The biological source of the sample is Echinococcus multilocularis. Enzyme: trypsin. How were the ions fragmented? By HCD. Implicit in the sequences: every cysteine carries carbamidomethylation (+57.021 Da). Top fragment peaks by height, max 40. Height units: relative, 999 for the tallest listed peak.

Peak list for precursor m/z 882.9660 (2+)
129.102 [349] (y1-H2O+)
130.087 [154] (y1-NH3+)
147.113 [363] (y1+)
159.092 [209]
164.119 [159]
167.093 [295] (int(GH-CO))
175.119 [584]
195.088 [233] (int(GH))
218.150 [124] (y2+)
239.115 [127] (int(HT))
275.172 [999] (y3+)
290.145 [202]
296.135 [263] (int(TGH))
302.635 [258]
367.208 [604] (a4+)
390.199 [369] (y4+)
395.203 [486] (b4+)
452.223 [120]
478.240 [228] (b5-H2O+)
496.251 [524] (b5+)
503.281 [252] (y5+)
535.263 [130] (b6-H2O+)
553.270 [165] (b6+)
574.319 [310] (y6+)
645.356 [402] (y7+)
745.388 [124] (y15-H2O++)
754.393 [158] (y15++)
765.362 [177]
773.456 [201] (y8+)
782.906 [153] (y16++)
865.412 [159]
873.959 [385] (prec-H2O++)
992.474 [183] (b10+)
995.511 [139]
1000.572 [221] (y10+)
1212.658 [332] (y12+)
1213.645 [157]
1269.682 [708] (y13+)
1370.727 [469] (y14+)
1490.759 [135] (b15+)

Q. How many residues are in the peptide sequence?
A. 18 residues in total.

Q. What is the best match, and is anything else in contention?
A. VTGHTGPDNLKAALDGAK
ID confidence: 0.99